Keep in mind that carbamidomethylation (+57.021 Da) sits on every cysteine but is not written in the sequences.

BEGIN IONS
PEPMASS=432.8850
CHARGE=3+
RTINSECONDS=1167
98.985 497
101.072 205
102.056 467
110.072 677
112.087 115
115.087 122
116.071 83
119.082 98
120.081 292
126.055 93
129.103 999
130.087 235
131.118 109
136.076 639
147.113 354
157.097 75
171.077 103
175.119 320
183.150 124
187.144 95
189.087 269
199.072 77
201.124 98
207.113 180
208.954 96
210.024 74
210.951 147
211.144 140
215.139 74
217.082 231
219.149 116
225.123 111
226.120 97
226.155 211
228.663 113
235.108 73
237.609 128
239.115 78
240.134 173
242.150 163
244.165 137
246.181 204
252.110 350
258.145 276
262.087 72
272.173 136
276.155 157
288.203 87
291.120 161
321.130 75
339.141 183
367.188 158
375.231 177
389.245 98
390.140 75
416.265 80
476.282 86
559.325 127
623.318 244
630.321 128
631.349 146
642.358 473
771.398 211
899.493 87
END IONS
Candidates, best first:
1. ASRVSEEYVEK	probable
PTMs: none
Molecular formula: C55H89N15O21
Monoisotopic mass: 1295.6357 Da
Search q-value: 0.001
Observed mass: 1295.633 Da
Peak assignments:
m/z 147.113: y1
m/z 276.155: y2
m/z 375.231: y3
m/z 630.321: b6
m/z 129.103: y1-H2O
m/z 130.087: y1-NH3
m/z 258.145: y2-H2O
m/z 102.056: imm E
m/z 112.087: imm R-NH3
m/z 136.076: imm Y

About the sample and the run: Proteolysis was carried out with trypsin. The peptide ions were fragmented by HCD; the mass spectrometer was Q Exactive HF.